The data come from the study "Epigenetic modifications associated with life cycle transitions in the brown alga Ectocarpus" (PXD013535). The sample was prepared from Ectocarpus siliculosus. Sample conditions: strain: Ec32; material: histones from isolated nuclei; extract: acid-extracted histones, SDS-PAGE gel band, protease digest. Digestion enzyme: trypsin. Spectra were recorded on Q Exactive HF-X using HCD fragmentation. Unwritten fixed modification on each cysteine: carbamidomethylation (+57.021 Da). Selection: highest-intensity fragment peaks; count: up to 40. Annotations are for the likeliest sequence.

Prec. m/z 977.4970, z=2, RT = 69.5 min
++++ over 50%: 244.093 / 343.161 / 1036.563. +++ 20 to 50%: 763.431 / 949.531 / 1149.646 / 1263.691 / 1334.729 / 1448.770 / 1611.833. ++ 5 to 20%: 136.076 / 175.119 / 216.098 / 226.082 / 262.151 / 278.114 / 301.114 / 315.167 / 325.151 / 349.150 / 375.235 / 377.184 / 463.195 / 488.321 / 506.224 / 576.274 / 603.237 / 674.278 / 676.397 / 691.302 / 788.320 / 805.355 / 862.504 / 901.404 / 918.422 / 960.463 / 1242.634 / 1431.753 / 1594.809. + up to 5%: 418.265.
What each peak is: {"175.119": "y1 +R", "262.151": "y2 +S", "375.235": "y3 +L", "488.321": "y4 +I", "676.397": "y6 +ST", "763.431": "y7 +S", "862.504": "y8 +V", "949.531": "y9 +S", "1036.563": "y10 +S", "1149.646": "y11 +I", "1263.691": "y12 +N", "1334.729": "y13 +A", "1448.770": "y14 +N", "1611.833": "y15 +Y", "244.093": "b2 +NE", "343.161": "b3 +V", "506.224": "b4 +Y", "691.302": "b6 +NA", "805.355": "b7 +N", "1431.753": "y14-NH3", "1594.809": "y15-NH3", "226.082": "b2-H2O", "325.151": "b3-H2O", "603.237": "b5-NH3", "674.278": "b6-NH3", "788.320": "b7-NH3", "901.404": "b8-NH3", "216.098": "a2", "315.167": "a3", "278.114": "int. YN", "349.150": "int. YNA", "377.184": "int. VYN", "463.195": "int. YNAN", "136.076": "imm. Y"}
First choice: NEVYNANISSVSSTILSR [very high]
Calculated monoisotopic mass: 1952.9803 Da
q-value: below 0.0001
Protein match: Nitrate/nitrite transporter (Nrt2:2, D7FUS1)
Protein's organism: Ectocarpus siliculosus
Precursor neutral mass: 1952.979 Da
Residues whose order the peaks leave open: N1-E2, S13-T14